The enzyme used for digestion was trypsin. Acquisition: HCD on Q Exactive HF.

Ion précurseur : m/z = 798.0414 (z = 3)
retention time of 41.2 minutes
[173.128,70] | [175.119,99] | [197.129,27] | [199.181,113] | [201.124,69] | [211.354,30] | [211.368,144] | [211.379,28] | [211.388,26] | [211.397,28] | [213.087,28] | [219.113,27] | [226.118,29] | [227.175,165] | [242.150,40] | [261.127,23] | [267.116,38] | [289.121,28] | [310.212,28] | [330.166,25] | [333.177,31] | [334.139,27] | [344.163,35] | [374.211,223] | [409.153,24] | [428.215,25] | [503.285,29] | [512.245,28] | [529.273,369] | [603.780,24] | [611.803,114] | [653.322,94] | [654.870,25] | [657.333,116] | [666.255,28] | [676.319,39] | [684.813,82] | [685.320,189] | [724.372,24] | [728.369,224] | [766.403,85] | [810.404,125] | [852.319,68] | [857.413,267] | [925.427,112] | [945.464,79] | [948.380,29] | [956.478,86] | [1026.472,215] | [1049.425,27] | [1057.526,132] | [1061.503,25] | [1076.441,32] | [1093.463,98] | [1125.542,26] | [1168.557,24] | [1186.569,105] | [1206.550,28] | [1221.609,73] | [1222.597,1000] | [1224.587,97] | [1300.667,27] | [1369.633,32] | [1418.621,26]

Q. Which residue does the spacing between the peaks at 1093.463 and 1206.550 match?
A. A gap of 113.087 fits leucine or isoleucine (L/I), residue mass 113.084.

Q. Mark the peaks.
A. 175.119 [y1] | 529.273 [y4] | 657.333 [y5] | 728.369 [y6] | 857.413 [y7] | 956.478 [y8] | 1057.526 [y9] | 1186.569 [y10] | 409.153 [b3] | 666.255 [b5] | 852.319 [b7] | 1093.463 [b9] | 1206.550 [b10] | 512.245 [y4-17] | 1168.557 [y10-18] | 948.380 [b8-17] | 1076.441 [b9-17] | 1418.621 [b12-18] | 267.116 [a2] | 330.166 [int. ETV] | 428.215 [int. QGEL]

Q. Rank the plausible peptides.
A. YMNEQGELQIETVEAQPQER 99%

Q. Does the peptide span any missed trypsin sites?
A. None present.

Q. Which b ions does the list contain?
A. b3, b5, b7, b9 and b10.